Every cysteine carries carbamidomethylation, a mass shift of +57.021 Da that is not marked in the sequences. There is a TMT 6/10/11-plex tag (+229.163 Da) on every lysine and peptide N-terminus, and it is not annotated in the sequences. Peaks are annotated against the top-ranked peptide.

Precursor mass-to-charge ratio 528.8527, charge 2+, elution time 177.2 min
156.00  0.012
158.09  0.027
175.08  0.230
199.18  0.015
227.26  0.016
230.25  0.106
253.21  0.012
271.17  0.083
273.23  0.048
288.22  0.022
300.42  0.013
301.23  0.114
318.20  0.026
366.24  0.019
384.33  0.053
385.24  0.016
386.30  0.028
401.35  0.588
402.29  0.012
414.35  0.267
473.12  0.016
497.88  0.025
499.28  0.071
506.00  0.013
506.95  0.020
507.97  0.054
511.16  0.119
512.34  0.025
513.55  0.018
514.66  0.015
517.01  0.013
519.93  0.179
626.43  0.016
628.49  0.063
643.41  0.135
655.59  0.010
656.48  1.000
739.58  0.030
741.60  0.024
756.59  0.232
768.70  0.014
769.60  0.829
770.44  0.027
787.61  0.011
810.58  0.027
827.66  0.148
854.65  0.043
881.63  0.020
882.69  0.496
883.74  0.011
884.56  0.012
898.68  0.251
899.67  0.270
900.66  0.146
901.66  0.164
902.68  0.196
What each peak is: {"656.48": "b4", "769.60": "b5", "401.35": "y3", "882.69": "b6", "414.35": "b2", "756.59": "y6", "175.08": "y1", "519.93": "p-H2O²⁺", "643.41": "y5", "301.23": "b1", "271.17": "y2-NH3", "628.49": "a4", "384.33": "y3-NH3", "273.23": "a1", "854.65": "a6", "739.58": "y6-NH3", "386.30": "a2", "158.09": "y1-NH3", "770.44": "b5+i", "741.60": "a5", "288.22": "y2", "385.24": "y3-NH3+i", "402.29": "y3+i", "883.74": "b6+i"}
Candidates:
1) ALLELLR (70%)
Precursor neutral mass: 1055.691 Da

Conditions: The sample derives from Homo sapiens. Proteins were cut into peptides with trypsin. Instrument: Orbitrap Fusion Lumos; fragmentation: CID. Fragment tolerance: 0.5 m/z.